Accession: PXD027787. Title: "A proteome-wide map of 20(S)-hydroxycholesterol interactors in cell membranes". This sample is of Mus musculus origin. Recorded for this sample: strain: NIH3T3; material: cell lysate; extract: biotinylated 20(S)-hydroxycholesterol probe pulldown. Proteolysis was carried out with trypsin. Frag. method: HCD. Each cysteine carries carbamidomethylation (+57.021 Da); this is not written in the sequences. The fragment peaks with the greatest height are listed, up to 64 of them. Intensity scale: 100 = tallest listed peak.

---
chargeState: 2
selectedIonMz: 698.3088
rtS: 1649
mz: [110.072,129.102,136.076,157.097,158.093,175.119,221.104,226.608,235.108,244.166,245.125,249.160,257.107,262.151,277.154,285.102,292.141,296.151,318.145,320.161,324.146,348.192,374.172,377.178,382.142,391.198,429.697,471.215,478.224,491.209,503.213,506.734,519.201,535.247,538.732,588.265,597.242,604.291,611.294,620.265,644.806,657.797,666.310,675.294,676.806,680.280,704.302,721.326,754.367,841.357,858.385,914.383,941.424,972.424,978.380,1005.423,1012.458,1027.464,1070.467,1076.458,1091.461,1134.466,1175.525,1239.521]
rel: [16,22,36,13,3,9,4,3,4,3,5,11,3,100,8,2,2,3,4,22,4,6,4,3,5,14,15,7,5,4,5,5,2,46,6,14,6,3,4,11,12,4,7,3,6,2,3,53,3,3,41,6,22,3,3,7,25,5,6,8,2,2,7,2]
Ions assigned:
- 110.072: Imm-H
- 129.102: a1
- 136.076: Imm-Y
- 157.097: b1
- 158.093: y1-NH3
- 175.119: y1
- 235.108: int(YA)
- 245.125: y2-NH3
- 257.107: int(M[+15.9949]H-CO)
- 262.151: y2
- 285.102: int(M[+15.9949]H)
- 296.151: int(HW-CO)
- 320.161: b2
- 324.146: int(HW)
- 377.178: y3
- 382.142: int(YAM[+15.9949])
- 391.198: b3
- 429.697: y7^2
- 471.215: y8-CH4SO^2
- 478.224: y4
- 503.213: y8^2
- 506.734: y9-CH4SO^2
- 519.201: int(YAM[+15.9949]H)
- 535.247: y5
- 538.732: y9^2
- 588.265: y10-CH4SO^2
- 611.294: b5-CH4SO
- 620.265: y10^2
- 666.310: precursor-CH4SO^2
- 675.294: b5
- 704.302: y6-NH3
- 721.326: y6
- 841.357: y7-NH3
- 858.385: y7
- 941.424: y8-CH4SO
- 1005.423: y8
- 1012.458: y9-CH4SO
- 1070.467: b9-CH4SO
- 1076.458: y9
- 1134.466: b9
- 1175.525: y10-CH4SO
- 1239.521: y10
Suggested sequence: [+43.0058]-IYAM[+15.9949]HWGTDSR [strong]
Chemical formula: C60H86N18O19S
Monoisotopic mass: 1394.6037 Da
Precursor error: -0.5 ppm
Bond coverage: 10 of 10
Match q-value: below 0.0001
Order taken from the database: none